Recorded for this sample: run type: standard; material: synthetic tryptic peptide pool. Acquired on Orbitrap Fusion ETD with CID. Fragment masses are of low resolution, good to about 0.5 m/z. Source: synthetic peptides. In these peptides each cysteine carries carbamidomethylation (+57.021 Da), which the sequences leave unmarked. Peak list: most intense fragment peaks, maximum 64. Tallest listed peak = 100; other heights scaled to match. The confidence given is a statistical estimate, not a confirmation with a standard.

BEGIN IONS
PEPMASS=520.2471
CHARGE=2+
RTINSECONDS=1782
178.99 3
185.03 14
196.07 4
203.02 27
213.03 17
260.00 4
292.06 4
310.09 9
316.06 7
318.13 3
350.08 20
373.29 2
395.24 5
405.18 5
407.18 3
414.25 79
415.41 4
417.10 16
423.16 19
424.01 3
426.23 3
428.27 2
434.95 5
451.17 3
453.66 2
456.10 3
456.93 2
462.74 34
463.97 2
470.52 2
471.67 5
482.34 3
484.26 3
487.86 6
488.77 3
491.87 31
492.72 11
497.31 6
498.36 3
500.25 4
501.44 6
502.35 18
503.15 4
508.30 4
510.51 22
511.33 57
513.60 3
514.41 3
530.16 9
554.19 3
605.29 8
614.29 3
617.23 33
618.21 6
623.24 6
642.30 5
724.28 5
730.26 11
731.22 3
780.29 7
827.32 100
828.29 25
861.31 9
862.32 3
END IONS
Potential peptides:
  DPPLSITHC (prob. 0.99)
PTMs: only the fixed ones
Formula: C44H70N12O15S
Calculated monoisotopic mass: 1038.4804 Da
Explained intensity: 66%
Backbone bonds with an ion: 8 of 8
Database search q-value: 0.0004
Measured neutral mass: 1038.480 Da
Peptide ends: one end was not made by the enzyme
Residues whose order the peaks leave open: none
Explained peaks: 178.99 y1, 185.03 a2, 213.03 b2, 292.06 b3-H2O, 310.09 b3, 316.06 y2, 405.18 b4-H2O, 414.25 y7²⁺, 417.10 y3, 423.16 b4, 424.01 b4 M+1, 462.74 y8²⁺, 511.33 precursor-H2O²⁺, 530.16 y4, 605.29 b6-H2O, 617.23 y5, 618.21 y5 M+1, 623.24 b6, 724.28 b7, 730.26 y6, 731.22 y6 M+1, 827.32 y7, 828.29 y7 M+1, 861.31 b8, 862.32 b8 M+1